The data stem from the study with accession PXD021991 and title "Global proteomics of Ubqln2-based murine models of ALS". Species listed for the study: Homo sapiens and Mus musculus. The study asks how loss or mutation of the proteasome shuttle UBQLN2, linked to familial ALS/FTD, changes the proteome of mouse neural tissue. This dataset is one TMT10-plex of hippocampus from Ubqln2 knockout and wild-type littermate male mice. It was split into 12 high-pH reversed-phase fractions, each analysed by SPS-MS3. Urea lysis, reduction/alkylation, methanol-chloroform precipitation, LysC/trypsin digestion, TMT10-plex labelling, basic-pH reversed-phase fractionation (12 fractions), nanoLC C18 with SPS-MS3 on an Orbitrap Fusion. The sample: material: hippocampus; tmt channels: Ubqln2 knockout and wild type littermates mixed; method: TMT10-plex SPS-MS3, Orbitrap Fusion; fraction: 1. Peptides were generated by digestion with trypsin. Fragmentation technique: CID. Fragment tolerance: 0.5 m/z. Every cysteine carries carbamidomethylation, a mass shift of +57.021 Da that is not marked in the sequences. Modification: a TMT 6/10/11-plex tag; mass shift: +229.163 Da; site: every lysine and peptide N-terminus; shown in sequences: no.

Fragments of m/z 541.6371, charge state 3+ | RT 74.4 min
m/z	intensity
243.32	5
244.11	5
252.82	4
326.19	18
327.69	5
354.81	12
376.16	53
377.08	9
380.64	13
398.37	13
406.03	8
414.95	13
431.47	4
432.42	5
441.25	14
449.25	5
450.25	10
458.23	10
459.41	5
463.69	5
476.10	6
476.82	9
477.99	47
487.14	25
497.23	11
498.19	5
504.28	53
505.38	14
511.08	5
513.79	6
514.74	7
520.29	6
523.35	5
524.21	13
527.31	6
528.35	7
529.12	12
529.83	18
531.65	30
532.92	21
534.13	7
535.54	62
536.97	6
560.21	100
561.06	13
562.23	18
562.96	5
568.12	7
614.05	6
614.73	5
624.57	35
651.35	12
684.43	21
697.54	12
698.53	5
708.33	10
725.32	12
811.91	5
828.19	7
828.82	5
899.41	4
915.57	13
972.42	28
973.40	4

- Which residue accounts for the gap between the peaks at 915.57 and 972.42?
  A gap of 56.85 fits glycine (G), residue mass 57.02.

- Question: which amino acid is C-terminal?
  Lysine, K.

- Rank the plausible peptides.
  LPQEMSGFQK - 99%

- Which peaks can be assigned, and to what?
  376.16  y1
504.28  y2
651.35  y3
326.19  y3 2+
708.33  y4
354.81  y4 2+
398.37  y5 2+
463.69  y6 2+
528.35  y7 2+
697.54  b4
414.95  b5 2+
915.57  b6
458.23  b6 2+
972.42  b7
560.21  b8 2+
624.57  b9 2+
477.99  b7-H2O 2+
487.14  b7 2+ or y2-NH3
535.54  precursor-H2O 3+
377.08  y1 isotope
505.38  y2 isotope
698.53  b4 isotope
973.40  b7 isotope

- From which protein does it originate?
  Complement component receptor 1-like protein (Cr1l, Q64735, Mus musculus), residues 344 to 353.

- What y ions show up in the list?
  y1, y2, y3, y4, y5, y6 and y7.

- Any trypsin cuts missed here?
  Zero missed sites.

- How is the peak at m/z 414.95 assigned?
  The ion b5 2+ gives the peak at m/z 414.95; it corresponds to the first 5 residues (LPQEM), charge 2+.